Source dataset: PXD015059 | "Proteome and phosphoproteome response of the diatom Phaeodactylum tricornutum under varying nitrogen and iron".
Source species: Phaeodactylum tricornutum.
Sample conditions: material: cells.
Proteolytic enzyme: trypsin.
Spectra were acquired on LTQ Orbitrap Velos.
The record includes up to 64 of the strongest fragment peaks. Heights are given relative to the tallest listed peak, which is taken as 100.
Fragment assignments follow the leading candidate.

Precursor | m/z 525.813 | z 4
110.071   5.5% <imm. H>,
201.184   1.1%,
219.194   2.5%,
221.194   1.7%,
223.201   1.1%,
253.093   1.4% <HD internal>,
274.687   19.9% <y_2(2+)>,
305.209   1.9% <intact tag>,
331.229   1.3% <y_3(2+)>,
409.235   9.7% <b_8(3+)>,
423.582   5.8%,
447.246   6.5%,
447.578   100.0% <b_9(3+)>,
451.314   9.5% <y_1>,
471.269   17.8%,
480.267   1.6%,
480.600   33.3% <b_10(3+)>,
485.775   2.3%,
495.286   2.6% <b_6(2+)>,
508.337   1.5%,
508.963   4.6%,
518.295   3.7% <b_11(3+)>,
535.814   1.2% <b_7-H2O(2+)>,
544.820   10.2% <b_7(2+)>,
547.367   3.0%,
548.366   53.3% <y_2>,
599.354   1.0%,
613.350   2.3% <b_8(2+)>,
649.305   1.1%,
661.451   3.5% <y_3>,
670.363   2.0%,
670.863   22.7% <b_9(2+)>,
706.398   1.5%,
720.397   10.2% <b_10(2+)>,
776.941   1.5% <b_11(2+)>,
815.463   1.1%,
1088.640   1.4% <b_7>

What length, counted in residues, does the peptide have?
Number of residues: 13.

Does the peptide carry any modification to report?
Yes. What should be reported: an iTRAQ 8-plex tag on the N-terminus and an iTRAQ 8-plex tag on K13.

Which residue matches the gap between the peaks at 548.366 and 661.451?
Here the gap is 113.085, a match for leucine or isoleucine (L/I) with its residue mass of 113.084.

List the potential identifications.
* (+304.21)-NRIEATVHDVIPK(+304.21) 99%

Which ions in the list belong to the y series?
y1, y2 and y3.

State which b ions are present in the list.
b6, b7, b8, b9, b10 and b11.

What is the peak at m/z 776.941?
The peak at m/z 776.941 comes from b_11(2+), that is, the first 11 residues (NRIEATVHDVI), charge 2+.

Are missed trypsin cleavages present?
missed=1; after R2.